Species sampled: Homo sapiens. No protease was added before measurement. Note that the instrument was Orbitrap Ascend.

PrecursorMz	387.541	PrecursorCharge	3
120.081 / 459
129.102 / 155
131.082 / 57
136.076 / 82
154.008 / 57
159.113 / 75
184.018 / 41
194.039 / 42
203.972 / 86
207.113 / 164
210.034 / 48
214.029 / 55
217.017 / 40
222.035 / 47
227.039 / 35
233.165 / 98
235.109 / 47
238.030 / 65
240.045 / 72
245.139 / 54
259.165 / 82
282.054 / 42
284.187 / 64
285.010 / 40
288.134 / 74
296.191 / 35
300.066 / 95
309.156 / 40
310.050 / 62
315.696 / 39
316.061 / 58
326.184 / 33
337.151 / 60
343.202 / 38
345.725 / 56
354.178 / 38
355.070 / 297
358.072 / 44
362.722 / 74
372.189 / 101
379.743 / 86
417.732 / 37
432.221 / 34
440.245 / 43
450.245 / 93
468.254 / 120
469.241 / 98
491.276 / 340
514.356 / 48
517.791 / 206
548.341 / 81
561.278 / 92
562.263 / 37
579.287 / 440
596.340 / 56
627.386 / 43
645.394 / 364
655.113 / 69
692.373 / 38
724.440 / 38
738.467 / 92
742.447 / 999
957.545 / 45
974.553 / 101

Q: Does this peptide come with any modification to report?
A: None.

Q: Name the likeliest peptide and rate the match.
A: KQDPLERQF - almost certain

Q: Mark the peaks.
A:
450.245,y3
579.287,y4
692.373,y5
372.189,b3
469.241,b4
561.278,y4-H2O
562.263,y4-NH3
120.081,b2-H2O++
354.178,b3-H2O

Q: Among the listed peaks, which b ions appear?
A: b3 and b4.

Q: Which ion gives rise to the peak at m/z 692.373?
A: m/z 692.373 corresponds to y5, i.e. the last 5 residues (LERQF), charge 1+.

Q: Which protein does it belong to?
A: Death effector domain-containing protein (DEDD, O75618), residues 218 to 226.

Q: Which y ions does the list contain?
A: y3, y4 and y5.